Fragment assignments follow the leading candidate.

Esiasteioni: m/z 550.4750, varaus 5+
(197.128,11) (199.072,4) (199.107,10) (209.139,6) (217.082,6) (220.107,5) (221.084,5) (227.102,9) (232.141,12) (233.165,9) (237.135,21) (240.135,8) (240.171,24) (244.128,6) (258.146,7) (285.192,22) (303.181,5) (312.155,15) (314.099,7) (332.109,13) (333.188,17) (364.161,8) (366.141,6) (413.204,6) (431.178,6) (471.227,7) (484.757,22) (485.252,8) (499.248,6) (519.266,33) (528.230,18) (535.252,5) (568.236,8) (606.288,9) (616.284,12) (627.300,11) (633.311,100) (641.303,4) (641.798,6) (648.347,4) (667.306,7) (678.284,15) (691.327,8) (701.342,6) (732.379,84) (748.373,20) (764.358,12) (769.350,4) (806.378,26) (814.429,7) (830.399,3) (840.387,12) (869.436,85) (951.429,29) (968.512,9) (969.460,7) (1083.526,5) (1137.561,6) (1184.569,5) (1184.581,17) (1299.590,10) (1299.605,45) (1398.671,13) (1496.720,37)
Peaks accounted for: 232.141 [y2 +GR]; 333.188 [y3 +T]; 519.266 [y4 +W]; 633.311 [y5 +N]; 732.379 [y6 +V]; 869.436 [y7 +H]; 968.512 [y8 +V]; 484.757 [y8++]; 1083.526 [y9 +D]; 1184.581 [y10 +T]; 1299.605 [y11 +D]; 1398.671 [y12 +V]; 748.373 [y13++ +P]; 499.248 [y13+++]; 285.192 [b2 +[+57.0215]-VK]; 648.347 [b5 +PEH]; 616.284 [y5-NH3]; 641.303 [y11-H2O++]; 641.798 [y11-NH3++]; 691.327 [y12-NH3++]; 197.128 [internal PV]; 199.072 [internal DT-H2O]; 199.107 [internal PE-CO]; 209.139 [internal VH-CO]; 217.082 [internal DT]; 227.102 [internal PE]; 237.135 [internal VH]; 240.135 [internal EK-H2O]; 258.146 [internal EK]; 312.155 [internal PVD]; 314.099 [internal DTD-H2O]; 332.109 [internal DTD]; 364.161 [internal PEH]; 413.204 [internal PVDT]; 431.178 [internal VDTD]; 528.230 [internal PVDTD]; 535.252 [internal NEKY]; 627.300 [internal PVDTDV]; 678.284 [internal PEHANE]
Candidate: [+57.0215]-VKPEHANEKYPVDTDVHVNWTGR, probability 55%; VK[+57.0215]PEHANEKYPVDTDVHVNWTGR, probability 15%
Same sequence; the site is what is uncertain.
Precursor neutral mass: 2747.339 Da

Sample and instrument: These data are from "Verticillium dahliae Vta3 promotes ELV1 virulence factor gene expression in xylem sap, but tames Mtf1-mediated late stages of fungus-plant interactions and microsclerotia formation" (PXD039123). Taxonomy: Verticillium dahliae JR2. Digestion: trypsin. The data come from Q Exactive HF. These are deconvoluted peaks, so an ion of higher charge, the precursor included, can appear at its 1+ m/z.